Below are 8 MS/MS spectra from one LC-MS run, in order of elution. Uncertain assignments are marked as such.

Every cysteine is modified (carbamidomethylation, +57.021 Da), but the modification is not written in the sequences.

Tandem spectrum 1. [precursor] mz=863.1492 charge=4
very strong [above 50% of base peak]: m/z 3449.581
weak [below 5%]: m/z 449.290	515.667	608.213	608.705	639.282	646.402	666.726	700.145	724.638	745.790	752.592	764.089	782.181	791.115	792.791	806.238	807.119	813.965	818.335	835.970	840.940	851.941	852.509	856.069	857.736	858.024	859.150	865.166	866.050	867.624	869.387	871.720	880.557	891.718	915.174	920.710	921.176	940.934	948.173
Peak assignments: no ion series assigned
Call: unknown
Precursor neutral mass: 3448.568 Da

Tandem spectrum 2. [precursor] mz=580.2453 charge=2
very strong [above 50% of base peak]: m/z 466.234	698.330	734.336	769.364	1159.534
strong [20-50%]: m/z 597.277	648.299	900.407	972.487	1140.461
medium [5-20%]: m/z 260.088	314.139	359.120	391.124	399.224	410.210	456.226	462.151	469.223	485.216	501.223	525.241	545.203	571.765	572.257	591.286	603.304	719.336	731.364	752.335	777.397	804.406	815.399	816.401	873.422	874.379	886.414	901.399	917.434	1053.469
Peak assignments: no ion series assigned
Call: unassigned
Precursor neutral mass: 1158.476 Da

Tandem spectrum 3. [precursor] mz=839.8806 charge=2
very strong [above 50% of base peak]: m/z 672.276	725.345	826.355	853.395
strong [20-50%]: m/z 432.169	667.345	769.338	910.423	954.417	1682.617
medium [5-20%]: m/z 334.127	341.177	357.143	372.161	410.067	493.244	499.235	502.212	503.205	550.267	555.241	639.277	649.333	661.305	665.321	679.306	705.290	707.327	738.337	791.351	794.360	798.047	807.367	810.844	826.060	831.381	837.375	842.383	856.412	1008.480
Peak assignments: no ion series assigned
Call: no confident match
Precursor neutral mass: 1677.747 Da

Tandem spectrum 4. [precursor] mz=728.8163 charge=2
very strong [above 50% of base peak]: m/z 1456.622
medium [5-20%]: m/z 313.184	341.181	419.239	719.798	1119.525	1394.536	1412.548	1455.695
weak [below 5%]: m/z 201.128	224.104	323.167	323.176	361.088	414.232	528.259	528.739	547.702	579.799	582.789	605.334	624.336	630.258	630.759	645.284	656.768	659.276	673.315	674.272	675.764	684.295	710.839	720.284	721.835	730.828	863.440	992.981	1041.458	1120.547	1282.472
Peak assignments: no ion series assigned
Call: unknown
Precursor neutral mass: 1455.618 Da

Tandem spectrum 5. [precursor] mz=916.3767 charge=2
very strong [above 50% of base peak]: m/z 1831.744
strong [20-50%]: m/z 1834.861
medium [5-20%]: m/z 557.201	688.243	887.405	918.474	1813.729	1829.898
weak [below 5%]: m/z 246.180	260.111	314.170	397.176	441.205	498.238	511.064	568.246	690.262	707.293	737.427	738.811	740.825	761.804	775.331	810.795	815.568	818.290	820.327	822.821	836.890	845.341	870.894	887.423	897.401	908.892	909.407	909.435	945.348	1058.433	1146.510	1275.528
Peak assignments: no ion series assigned
Call: no reliable match
Precursor neutral mass: 1830.739 Da

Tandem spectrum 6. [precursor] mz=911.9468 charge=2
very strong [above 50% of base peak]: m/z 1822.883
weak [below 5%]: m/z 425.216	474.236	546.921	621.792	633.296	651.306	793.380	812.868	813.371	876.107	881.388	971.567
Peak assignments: {"y3 +FMK": 425.216, "y13++": 812.868, "b5": 474.236, "parent": 1822.883, "y13++ M+1": 813.371}
Call: VVMGSYDRYDLVFMK
Confidence in the match: tentative, 60%
Precursor neutral mass: 1821.879 Da

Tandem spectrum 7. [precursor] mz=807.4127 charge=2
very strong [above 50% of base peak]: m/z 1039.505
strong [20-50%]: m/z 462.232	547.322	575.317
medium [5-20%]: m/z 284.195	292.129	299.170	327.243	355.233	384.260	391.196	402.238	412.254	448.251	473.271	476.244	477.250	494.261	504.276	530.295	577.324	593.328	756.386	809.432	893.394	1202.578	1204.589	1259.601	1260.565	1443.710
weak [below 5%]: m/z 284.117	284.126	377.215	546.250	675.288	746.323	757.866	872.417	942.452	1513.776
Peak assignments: {"y5": 577.324, "b3 +NLY": 391.196}
Call: NLYQYIQNKSSQK
Confidence in the match: tentative, 45%
Precursor neutral mass: 1612.811 Da

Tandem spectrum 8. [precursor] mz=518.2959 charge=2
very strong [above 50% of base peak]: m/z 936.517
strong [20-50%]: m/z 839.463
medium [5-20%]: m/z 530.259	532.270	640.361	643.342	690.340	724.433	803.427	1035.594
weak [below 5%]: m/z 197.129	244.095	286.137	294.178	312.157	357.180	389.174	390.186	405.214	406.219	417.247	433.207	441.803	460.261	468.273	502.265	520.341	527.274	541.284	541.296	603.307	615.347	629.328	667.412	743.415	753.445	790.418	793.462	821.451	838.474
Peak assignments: no ion series assigned
Call: no reliable match
Precursor neutral mass: 1034.577 Da

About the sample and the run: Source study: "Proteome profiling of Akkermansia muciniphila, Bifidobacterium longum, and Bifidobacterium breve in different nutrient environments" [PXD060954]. organism=Akkermansia muciniphila ATCC BAA-835. Recorded for this sample: strain: ATCC BAA-835; treatment: monoculture; medium: BHI base medium; material: cell pellet; time: 24 h. Proteins were digested with trypsin. The instrument in this experiment was timsTOF Pro.